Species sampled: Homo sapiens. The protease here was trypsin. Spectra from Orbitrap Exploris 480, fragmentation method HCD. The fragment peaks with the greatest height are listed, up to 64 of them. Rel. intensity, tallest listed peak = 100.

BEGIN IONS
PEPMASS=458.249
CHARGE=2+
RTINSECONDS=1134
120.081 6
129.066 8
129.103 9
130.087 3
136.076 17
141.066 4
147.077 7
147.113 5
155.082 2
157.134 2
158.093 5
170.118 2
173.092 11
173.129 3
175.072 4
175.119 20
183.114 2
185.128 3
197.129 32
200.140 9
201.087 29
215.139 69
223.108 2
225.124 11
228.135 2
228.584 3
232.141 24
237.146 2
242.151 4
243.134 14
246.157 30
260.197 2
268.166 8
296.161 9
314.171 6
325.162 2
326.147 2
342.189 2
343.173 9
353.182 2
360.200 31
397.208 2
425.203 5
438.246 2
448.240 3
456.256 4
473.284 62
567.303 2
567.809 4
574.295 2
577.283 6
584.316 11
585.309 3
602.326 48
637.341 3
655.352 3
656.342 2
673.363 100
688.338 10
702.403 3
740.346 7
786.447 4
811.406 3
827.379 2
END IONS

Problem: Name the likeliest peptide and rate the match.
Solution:
#1 ELAELQGR (very high)

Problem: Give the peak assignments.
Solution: y1 (175.119) | y2 (232.141) | y3 (360.200) | y4 (473.284) | y4^2+ (237.146) | y5 (602.326) | y6 (673.363) | y7 (786.447) | b2 (243.134) | b3 (314.171) | y1-NH3 (158.093) | y3-H2O (342.189) | y3-NH3 (343.173) | y4-NH3 (456.256) | y5-H2O (584.316) | y6-H2O (655.352) | y6-NH3 (656.342) | b2-H2O (225.124) | b3-H2O (296.161) | b4-H2O (425.203) | a2 (215.139) | LA-CO internal (157.134) | AE-CO internal (173.092) | LA internal (185.128) | AE internal (201.087) | LQ internal (242.151)